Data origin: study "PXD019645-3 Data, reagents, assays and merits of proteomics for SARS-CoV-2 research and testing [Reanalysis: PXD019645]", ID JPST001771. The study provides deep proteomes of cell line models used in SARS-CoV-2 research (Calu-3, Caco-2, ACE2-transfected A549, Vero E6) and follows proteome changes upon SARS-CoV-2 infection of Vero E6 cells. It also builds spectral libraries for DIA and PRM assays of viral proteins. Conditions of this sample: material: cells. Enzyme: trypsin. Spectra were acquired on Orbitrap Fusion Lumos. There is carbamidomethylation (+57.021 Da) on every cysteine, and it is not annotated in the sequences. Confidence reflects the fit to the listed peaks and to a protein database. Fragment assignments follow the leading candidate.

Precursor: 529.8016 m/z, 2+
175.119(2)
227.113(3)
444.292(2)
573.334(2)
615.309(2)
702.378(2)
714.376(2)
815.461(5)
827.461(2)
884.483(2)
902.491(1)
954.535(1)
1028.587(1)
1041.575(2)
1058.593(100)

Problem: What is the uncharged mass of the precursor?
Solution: Result 1057.589 Da; calc: (m/z − 1.00728) × 2.

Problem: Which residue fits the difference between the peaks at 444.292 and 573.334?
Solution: Observed 129.042, residue mass 129.043, matched to glutamate (E).

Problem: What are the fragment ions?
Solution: y1 (175.119) | b2-NH3 (227.113) | y4 (444.292) | y5 (573.334) | b5 (615.309) | y6 (702.378) | b6 (714.376) | y7 (815.461) | b7 (827.461) | b8 (884.483) | y8-NH3 (954.535) | precursor (1058.593)

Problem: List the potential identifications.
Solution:
#1 SRLEEVLGR: very high

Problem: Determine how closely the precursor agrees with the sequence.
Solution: Computed m/z 529.8013, giving +0.6 ppm error.

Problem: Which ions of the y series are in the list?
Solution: y1, y4, y5, y6 and y7.